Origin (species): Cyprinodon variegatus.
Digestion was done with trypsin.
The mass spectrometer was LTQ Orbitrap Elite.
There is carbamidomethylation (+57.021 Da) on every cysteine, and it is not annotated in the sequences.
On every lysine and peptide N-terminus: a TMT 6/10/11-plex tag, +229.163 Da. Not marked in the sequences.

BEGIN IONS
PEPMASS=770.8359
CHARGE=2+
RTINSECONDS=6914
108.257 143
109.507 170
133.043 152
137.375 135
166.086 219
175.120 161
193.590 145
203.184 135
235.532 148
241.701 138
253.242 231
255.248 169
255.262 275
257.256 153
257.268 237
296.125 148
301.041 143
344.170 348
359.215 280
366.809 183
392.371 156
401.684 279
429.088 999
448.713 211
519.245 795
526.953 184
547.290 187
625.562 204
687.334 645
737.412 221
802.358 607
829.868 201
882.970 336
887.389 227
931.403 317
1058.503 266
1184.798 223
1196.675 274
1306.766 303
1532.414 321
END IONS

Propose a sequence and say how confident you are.
ECPADECGAGVF
Estimated probability: 0.99

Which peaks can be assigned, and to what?
166.086	y1
359.215	b1
519.245	b2
687.334	b4
802.358	b5
931.403	b6
133.043	immonium C(cam)

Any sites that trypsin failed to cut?
None.

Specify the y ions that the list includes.
y1.